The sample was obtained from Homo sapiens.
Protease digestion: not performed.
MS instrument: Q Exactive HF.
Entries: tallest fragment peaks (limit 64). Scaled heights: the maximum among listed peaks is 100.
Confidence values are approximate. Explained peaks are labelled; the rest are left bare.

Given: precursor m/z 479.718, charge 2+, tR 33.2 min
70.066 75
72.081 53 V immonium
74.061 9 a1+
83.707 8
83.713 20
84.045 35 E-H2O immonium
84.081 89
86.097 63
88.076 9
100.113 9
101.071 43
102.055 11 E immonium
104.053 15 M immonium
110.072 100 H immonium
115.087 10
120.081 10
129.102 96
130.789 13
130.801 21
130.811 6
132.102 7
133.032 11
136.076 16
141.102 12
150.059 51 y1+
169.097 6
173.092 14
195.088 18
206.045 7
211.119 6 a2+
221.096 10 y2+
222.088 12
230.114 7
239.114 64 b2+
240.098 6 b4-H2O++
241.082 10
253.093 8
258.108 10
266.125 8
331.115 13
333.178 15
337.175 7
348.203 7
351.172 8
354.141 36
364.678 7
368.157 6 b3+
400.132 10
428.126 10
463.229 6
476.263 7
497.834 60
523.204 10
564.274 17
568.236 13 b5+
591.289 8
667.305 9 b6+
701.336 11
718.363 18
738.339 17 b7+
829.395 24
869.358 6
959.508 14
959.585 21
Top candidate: THEEAVAAM, near certain
PTMs: none
Calculated monoisotopic mass: 957.4226 Da
Backbone bonds with an ion: 6 of 8
From protein: Heterogeneous nuclear ribonucleoprotein F (HNRNPF, P52597)
Position in protein: 337-345
Order not shown by the fragments: T1-H2, E4-A5